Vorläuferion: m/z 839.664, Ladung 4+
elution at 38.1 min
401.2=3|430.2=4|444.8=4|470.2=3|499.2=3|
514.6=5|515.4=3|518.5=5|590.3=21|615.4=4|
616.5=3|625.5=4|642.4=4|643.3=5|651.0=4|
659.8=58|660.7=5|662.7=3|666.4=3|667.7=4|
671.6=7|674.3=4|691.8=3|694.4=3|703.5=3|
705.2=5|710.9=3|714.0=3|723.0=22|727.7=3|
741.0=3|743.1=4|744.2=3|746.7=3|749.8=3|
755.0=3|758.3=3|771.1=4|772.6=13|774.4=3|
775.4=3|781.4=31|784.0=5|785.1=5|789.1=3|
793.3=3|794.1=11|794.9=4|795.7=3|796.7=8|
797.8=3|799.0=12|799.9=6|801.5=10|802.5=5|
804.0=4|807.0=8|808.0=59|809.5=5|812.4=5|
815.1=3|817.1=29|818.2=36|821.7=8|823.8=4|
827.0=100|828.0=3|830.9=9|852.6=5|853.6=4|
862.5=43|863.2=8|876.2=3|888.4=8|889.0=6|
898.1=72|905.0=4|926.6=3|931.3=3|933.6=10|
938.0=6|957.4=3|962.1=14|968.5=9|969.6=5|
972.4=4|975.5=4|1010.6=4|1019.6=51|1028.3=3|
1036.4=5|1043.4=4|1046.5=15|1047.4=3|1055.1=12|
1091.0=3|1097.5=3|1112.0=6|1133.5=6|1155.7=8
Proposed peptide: (+229.16)-EAC(+57.02)PNSSASNAS(+27.99)GAAAPTLPAHPSTLTHPQR (90%)
Mods: a TMT 6/10/11-plex tag on the N-terminus, carbamidomethylation on C3 and formylation on S12 | Chemical formula: C137[13C]4H224N43[15N]O49S | Theoretical neutral mass: 3354.6214 Da | Share of listed intensity explained: 58% | Cleavages seen: 14 of 30 | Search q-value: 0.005 | Protein match: Tyrosine-protein kinase ZAP-70 (ZAP70, P43403) | Protein positions: 252-282 | Species: Homo sapiens | Neutral mass: 3354.627 Da
Fragment matches:
- y15^2+, 827.0
- y16^2+, 862.5
- y17^2+, 898.1
- y18^2+, 933.6
- y19^2+, 962.1
- y20^2+, 1019.6
- y21^2+, 1055.1
- b2, 430.2
- b3, 590.3
- b5, 801.5
- b6, 888.4
- b7, 975.5
- b8, 1046.5
- b9, 1133.5
- b11^2+, 659.8
- b14^2+, 781.4
- b15^2+, 817.1
- b15-18^2+, 808.0
- b5 isotope, 802.5
- b8 isotope, 1047.4

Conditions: The origin of the sample is Homo sapiens. Recorded for this sample: run type: fraction series; strain: Jurkat; material: cells; health: T-cell acute lymphoblastic leukemia cell line; time: 4 hours; tmt channels: vehicle (DMSO) x3, ALV1 1 µM, ALV2 1 µM; fraction: 4. Digest: trypsin. The peptide ions were fragmented by CID; the mass spectrometer was Orbitrap Fusion Lumos. Low-resolution MS/MS; allow 0.5 m/z on fragment masses.